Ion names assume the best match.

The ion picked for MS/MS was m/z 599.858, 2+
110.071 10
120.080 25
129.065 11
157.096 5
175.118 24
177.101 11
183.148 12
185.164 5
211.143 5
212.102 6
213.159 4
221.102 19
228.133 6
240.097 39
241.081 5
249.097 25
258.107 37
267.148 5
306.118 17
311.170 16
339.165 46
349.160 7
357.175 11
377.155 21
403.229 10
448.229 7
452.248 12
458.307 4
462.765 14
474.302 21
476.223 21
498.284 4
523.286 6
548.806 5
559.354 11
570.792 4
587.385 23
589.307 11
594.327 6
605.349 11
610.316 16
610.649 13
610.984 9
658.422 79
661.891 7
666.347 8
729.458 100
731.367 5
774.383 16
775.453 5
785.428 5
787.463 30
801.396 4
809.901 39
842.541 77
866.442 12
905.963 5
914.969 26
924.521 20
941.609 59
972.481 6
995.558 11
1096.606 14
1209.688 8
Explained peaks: y1 175.118, internal VL-CO 185.164, internal VL 213.159, internal QV 228.133, b2-H2O 240.097, b2-NH3 241.081, b2 258.107, b3-H2O 339.165, b3 357.175, b4-H2O 452.248, y4 474.302, b5-H2O 523.286, y5 587.385, b6-H2O 594.327, y6 658.422, y7 729.458, y8 842.541, y9 941.609
Interpretation: EQVLAAISLVR - almost certain, 99%
PTMs: none
Chemical formula: C53H95N15O16
Calculated monoisotopic mass: 1197.7081 Da
Matched intensity: 50%
Bonds covered: 7 of 10
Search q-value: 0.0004
Neutral mass: 1197.701 Da

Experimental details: The sample was digested using trypsin. MS instrument: Orbitrap Fusion Lumos | fragmentation: HCD.